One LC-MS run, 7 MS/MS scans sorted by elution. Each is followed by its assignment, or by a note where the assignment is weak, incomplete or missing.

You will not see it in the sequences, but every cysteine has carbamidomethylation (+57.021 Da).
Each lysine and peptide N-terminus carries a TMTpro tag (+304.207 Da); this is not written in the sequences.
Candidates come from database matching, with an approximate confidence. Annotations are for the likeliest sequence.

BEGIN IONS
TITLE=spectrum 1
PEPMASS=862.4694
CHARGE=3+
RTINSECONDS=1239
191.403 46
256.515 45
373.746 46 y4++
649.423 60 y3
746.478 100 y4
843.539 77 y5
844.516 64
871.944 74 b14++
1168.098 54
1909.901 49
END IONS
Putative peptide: EQTSQRPGGSGPQQPPPTK
Est. probability: 60%

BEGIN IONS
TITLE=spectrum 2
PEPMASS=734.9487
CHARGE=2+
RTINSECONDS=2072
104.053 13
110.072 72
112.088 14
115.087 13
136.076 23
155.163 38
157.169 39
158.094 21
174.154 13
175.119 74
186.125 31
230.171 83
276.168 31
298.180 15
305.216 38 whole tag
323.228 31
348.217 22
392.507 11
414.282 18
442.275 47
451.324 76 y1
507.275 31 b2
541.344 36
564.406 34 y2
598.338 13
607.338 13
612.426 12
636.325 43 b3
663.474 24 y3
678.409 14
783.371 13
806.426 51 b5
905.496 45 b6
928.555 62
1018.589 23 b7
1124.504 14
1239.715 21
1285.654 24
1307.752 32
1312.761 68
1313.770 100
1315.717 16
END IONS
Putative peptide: SDEVAVLK
Est. probability: 98%
Chemical formula: C53[13C]14H115N11[15N]4O20
Bond coverage: 5 of 7
Taxon: Mus musculus

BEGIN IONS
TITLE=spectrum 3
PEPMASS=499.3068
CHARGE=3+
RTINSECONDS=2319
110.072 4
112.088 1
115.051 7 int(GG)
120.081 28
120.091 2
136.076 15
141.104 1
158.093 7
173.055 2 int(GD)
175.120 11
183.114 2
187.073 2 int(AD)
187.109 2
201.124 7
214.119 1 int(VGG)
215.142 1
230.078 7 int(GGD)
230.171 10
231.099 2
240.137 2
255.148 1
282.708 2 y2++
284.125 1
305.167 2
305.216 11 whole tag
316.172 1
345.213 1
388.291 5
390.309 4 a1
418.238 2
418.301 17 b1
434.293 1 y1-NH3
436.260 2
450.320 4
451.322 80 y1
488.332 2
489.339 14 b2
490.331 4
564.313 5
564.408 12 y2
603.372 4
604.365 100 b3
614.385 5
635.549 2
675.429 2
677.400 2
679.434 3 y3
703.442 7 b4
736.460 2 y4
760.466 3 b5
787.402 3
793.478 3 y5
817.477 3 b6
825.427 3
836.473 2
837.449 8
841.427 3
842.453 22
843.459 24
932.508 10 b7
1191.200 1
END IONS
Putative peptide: LADVGGDLK
Est. probability: 99%
Chemical formula: C54[13C]14H116N12[15N]4O20
Bond coverage: 8 of 8
Taxon: Mus musculus

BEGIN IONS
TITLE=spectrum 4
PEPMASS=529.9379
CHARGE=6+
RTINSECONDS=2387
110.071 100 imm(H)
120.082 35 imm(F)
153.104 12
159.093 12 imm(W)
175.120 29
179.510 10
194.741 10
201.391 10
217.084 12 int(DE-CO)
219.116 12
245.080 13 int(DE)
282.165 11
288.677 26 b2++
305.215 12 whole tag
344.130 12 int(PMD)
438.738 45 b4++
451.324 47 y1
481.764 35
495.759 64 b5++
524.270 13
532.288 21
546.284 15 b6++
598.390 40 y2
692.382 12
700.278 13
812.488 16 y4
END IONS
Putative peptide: DRWNNTPMDEALHFGHHDVFK
Est. probability: 90%
Chemical formula: C130[13C]14H210N36[15N]4O39S
Bond coverage: 7 of 20
Taxon: Mus musculus

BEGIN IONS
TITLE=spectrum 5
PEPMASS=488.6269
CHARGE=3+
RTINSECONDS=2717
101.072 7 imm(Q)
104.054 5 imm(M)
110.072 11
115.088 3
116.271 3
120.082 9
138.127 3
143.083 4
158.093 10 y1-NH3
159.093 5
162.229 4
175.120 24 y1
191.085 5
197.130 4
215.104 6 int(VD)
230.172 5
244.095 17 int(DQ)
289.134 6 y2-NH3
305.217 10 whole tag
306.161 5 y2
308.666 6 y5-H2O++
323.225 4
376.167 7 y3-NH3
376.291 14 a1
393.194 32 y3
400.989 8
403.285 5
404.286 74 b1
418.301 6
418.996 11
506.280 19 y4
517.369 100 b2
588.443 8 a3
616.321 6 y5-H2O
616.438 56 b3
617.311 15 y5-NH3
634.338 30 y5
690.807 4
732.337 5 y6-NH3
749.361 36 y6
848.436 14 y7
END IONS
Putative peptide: VLVVDQLSMR
Est. probability: 99%
Chemical formula: C58[13C]7H115N15[15N]2O18S
Bond coverage: 9 of 9
Taxon: Mus musculus

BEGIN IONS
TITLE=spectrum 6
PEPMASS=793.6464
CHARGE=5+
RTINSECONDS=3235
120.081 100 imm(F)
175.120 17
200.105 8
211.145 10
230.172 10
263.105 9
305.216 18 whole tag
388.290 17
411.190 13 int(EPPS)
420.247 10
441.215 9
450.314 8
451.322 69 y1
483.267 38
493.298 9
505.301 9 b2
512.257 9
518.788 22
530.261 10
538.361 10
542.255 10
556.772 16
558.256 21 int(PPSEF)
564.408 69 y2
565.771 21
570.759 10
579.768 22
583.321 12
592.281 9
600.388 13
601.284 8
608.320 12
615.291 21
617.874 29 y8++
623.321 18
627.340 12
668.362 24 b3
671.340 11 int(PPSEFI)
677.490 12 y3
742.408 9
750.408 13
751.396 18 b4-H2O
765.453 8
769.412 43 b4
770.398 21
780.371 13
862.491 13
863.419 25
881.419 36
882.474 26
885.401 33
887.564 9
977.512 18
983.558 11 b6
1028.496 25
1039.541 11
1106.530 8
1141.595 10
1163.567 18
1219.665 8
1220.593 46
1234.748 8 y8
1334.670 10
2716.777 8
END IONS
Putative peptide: AEYTLTAQAVDFETNKPLEPPSEFIIK
Est. probability: 90%
Chemical formula: C164[13C]21H290N34[15N]6O54
Bond coverage: 8 of 26

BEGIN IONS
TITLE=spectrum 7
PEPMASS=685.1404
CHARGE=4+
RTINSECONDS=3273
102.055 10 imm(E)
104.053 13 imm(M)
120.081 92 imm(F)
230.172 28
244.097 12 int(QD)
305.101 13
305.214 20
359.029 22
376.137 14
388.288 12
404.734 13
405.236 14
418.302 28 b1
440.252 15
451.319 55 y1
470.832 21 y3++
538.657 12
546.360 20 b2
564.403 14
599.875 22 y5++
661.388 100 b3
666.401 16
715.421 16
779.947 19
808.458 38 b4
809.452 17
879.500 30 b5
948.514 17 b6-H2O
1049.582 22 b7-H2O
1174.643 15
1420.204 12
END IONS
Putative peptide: LQDFASTIEVMEEGKK
Est. probability: 99%
Chemical formula: C103[13C]21H204N22[15N]6O37S
Bond coverage: 8 of 15
Taxon: Mus musculus

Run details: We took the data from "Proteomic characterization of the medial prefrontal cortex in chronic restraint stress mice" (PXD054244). In terms of species, the sample is from Mus musculus. Recorded for this sample: material: medial prefrontal cortex. Digestion protease: trypsin. Mass spectrometer used: Orbitrap Fusion Lumos.